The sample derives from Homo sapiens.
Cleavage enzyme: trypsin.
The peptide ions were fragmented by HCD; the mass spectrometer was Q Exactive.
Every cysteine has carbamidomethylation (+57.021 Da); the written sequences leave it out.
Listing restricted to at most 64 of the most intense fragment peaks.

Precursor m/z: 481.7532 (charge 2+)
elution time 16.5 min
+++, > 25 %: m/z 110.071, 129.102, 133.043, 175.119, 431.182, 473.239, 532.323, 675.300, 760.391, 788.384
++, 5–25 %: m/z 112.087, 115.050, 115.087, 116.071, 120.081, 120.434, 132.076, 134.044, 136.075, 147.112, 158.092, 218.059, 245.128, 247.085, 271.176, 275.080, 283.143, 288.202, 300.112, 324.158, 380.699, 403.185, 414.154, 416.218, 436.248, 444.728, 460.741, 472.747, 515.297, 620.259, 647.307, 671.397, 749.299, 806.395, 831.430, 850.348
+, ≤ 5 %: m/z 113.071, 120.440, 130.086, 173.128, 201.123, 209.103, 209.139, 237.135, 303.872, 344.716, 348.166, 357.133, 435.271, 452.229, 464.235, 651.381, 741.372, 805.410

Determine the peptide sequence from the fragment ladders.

The uncharged mass of the precursor at m/z 481.7532 (2+) is 961.492 Da.

Series: y; read from: C-terminus; start: water plus a proton (19.018):
y1 175.119: +156.101 = R
y2 288.202: +113.083 = L/I
y3 435.271: +147.069 = F
y4 532.323: +97.052 = P
Gap from the last y ion to MH+: 430.18 = a gap, not read here

Starting from a proton (1.007), the b series reads from the N-terminus:
b ion 115.050: +114.043 = a mass that would fit N, or G + G
b ion 275.080: +160.030 = C(+57.02)
b ion 431.182: +156.102 = R
b ion 675.300: +244.118 = tentatively F + P, or L/I + M, order unknown
b ion 788.384: +113.084 = L/I
From the last b ion to the whole peptide (MH+, less water): 156.10 = R

Result: {114.043}CRPFLR, incomplete where a mass is shown. Mass does not tell L from I, so L stands for either.

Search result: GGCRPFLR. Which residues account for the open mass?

114.043 = GG (calculated 114.043)
Calculated mass 961.492 Da; observed 961.492 Da.

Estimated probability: 0.99
Annotated peaks:
532.323,y4
175.119,y1
760.391,a7
788.384,b7
675.300,b6
473.239,prec-NH3(2+)
431.182,b4
133.043,imm(C(cam))
671.397,y5-NH3
275.080,b3
158.092,y1-NH3
120.081,imm(F)
647.307,a6
112.087,imm(R-NH3)
831.430,y6-NH3
271.176,y2-NH3
115.050,b2
416.218,y6-NH3(2+)
444.728,y7-NH3(2+)
515.297,y4-NH3
134.044,imm(C(cam)) iso1
414.154,b4-NH3
218.059,internal GC
247.085,a3
403.185,a4
245.128,internal PF
472.747,prec-H2O(2+)
288.202,y2
435.271,y3
344.716,y5(2+)